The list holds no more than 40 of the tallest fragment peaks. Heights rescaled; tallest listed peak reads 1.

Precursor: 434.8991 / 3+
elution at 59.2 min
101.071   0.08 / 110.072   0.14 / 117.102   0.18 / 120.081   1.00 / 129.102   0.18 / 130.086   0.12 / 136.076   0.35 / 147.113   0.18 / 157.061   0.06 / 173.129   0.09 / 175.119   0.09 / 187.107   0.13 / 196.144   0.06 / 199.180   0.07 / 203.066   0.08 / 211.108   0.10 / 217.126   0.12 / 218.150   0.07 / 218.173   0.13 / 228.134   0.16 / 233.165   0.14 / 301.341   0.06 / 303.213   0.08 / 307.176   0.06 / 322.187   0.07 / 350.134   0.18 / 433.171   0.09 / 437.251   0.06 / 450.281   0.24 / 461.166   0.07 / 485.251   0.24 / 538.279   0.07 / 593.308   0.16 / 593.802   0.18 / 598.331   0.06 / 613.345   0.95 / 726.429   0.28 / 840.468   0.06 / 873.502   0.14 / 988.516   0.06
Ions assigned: [(147.11, "y1"), (303.21, "y2"), (450.28, "y3"), (613.35, "y4"), (307.18, "y4²⁺"), (726.43, "y5"), (873.50, "y6"), (437.25, "y6²⁺"), (988.52, "y7"), (538.28, "y8²⁺"), (228.13, "b2"), (129.10, "y1-H2O"), (130.09, "y1-NH3"), (593.31, "y9-H2O²⁺"), (593.80, "y9-NH3²⁺"), (211.11, "b2-NH3"), (203.07, "SD internal"), (350.13, "SDF internal"), (101.07, "Imm-Q"), (120.08, "Imm-F"), (136.08, "Imm-Y")]
Possible identities: {"VQSDFIYFRK": "99%"}
Elemental formula: C62H91N15O16
Precursor error: -1.0 ppm
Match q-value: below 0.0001
Protein match: DENN domain-containing protein 11 (Dennd11, Q3UHG7)
Taxon: Mus musculus
Precursor neutral mass: 1301.675 Da
Residues the ladder does not order: V1-Q2

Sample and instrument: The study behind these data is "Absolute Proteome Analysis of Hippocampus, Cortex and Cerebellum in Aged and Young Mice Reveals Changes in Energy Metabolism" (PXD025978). The sample was taken from Mus musculus. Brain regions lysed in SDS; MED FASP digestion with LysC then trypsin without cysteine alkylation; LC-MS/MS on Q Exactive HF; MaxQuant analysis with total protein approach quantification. Experimental condition: strain: C57BL/10J; extract: SDS lysate, MED FASP LysC and trypsin digest. Protease used: trypsin. Instrument used: Q Exactive HF. Fragmentation used: HCD.